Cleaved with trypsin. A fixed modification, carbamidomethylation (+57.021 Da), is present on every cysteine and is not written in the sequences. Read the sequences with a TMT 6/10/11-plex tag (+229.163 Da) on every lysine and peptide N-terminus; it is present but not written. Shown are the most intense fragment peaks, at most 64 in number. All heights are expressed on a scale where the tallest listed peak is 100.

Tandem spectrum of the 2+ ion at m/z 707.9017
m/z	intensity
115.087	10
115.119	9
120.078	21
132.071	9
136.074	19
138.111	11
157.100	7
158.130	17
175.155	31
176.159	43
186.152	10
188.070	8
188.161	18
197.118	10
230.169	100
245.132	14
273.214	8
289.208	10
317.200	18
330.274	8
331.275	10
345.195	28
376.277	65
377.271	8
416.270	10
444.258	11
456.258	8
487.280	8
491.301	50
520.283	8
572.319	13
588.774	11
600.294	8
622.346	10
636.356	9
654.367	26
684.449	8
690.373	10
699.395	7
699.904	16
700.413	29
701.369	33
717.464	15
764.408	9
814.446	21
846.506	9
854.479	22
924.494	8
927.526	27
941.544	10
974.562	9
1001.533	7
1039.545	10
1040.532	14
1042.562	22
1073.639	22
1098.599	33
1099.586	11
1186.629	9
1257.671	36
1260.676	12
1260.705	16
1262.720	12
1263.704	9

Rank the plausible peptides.
SPFSLYDK
Confidence: 99%

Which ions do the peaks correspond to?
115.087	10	unknown
115.119	9	unknown
120.078	21	imm(F)
132.071	9	unknown
136.074	19	imm(Y)
138.111	11	unknown
157.100	7	unknown
158.130	17	unknown
175.155	31	unknown
176.159	43	unknown
186.152	10	unknown
188.070	8	unknown
188.161	18	unknown
197.118	10	unknown
230.169	100	whole tag
245.132	14	unknown
273.214	8	unknown
289.208	10	a1
317.200	18	b1
330.274	8	unknown
331.275	10	unknown
345.195	28	unknown
376.277	65	y1
377.271	8	unknown
416.270	10	unknown
444.258	11	unknown
456.258	8	unknown
487.280	8	unknown
491.301	50	y2
520.283	8	unknown
572.319	13	unknown
588.774	11	unknown
600.294	8	unknown
622.346	10	unknown
636.356	9	y3-H2O
654.367	26	y3
684.449	8	unknown
690.373	10	unknown
699.395	7	p-NH3(2+)
699.904	16	unknown
700.413	29	unknown
701.369	33	unknown
717.464	15	unknown
764.408	9	unknown
814.446	21	unknown
846.506	9	unknown
854.479	22	y5
924.494	8	b6
927.526	27	unknown
941.544	10	unknown
974.562	9	unknown
1001.533	7	y6
1039.545	10	b7
1040.532	14	unknown
1042.562	22	unknown
1073.639	22	unknown
1098.599	33	y7
1099.586	11	unknown
1186.629	9	unknown
1257.671	36	unknown
1260.676	12	unknown
1260.705	16	unknown
1262.720	12	unknown
1263.704	9	unknown

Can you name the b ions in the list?
b1, b6 and b7.